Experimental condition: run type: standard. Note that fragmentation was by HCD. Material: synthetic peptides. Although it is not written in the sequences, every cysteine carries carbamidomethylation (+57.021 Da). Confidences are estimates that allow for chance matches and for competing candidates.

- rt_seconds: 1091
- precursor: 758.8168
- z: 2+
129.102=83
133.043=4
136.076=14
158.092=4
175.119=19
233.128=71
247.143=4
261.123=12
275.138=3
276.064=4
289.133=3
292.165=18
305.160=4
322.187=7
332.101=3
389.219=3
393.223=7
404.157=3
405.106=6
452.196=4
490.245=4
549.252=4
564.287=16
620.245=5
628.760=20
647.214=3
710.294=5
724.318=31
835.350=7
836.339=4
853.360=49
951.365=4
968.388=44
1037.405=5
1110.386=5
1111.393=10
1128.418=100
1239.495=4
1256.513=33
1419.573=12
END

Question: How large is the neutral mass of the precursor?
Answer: 1515.619 Da, found by subtracting 1.00728 from the m/z and multiplying the difference by 2.

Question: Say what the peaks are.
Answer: 175.119: y1 +R; 322.187: y2 +F; 393.223: y3 +A; 564.287: y5 +GN; 724.318: y6 +C; 853.360: y7 +E; 968.388: y8 +D; 1128.418: y9 +C; 1256.513: y10 +K; 628.760: y10++; 1419.573: y11 +Y; 710.294: y11++; 261.123: b2 +PY; 389.219: b3 +K; 549.252: b4 +C; 158.092: y1-NH3; 305.160: y2-NH3; 490.245: y4-NH3; 835.350: y7-H2O; 836.339: y7-NH3; 951.365: y8-NH3; 1111.393: y9-NH3; 1239.495: y10-NH3; 620.245: y10-NH3++; 233.128: a2; 276.064: internal CD; 289.133: internal KC; 292.165: internal YK; 332.101: internal CGN; 404.157: internal KCD; 405.106: internal CDE; 452.196: internal YKC; 133.043: imm C(cam); 136.076: imm Y

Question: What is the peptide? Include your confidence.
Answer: {"PYKCDECGNAFR": 0.99}

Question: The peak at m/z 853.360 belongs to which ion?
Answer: Ion: y7. m/z: 853.360. Corresponds to the last 7 residues (ECGNAFR), charge 1+.

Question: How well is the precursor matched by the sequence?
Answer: That is an error of -2.9 ppm, since the calculated m/z is 758.8190.

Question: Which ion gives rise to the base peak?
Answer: You are looking at y9 at m/z 1128.418, which corresponds to the last 9 residues (CDECGNAFR), charge 1+.